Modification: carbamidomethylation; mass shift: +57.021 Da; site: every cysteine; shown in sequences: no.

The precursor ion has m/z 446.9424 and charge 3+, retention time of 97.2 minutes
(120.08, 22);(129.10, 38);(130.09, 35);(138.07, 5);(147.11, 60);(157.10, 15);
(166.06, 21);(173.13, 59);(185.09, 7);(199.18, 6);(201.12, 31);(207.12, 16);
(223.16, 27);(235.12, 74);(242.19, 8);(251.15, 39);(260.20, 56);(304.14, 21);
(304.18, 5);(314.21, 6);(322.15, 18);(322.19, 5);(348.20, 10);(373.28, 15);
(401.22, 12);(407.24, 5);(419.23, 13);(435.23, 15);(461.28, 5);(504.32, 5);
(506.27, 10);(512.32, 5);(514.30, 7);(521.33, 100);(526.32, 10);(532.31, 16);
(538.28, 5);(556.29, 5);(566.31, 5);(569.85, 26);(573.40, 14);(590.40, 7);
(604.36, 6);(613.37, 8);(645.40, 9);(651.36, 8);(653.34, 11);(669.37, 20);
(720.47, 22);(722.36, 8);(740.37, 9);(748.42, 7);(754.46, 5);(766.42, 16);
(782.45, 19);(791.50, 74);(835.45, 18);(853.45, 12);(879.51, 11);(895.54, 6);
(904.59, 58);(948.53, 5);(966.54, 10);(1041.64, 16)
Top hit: ISPHLAFSLILK, 99%
Modifications: none; Elemental formula: C65H107N15O15; Calculated monoisotopic mass: 1337.8071 Da; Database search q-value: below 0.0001; Neutral mass: 1337.805 Da
Labelled peaks: 120.08 = F immonium, 129.10 = y1-H2O, 130.09 = y1-NH3, 147.11 = y1, 157.10 = int(SP-CO), 173.13 = a2, 185.09 = int(SP), 201.12 = b2, 207.12 = int(PH-CO), 223.16 = int(HL-CO), 235.12 = int(PH), 242.19 = y2-H2O, 251.15 = int(HL), 260.20 = y2, 304.14 = int(SPH-H2O), 314.21 = int(SLI), 322.15 = int(SPH), 322.19 = int(HLA), 348.20 = int(PHL), 373.28 = y3, 407.24 = a4, 419.23 = int(LAFS), 435.23 = b4, 461.28 = int(FSLI), 512.32 = y9-H2O(2+), 521.33 = y9(2+), 566.31 = int(PHLAF), 569.85 = y10(2+), 573.40 = y5, 604.36 = y11-H2O(2+), 613.37 = y11(2+), 720.47 = y6, 748.42 = b7-H2O, 766.42 = b7, 791.50 = y7, 835.45 = b8-H2O, 853.45 = b8, 904.59 = y8, 948.53 = b9-H2O, 966.54 = b9, 1041.64 = y9

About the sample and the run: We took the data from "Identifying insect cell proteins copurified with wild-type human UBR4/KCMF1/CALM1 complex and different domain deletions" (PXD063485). The biological material was derived from Trichoplusia ni. Sample conditions: strain: High Five cells; material: purified recombinant human UBR4/KCMF1/CALM1 complex with copurified insect proteins; extract: HisTrap affinity and size-exclusion purification. Digestion: trypsin. Mass spectrometer Orbitrap Exploris 480, fragmentation HCD.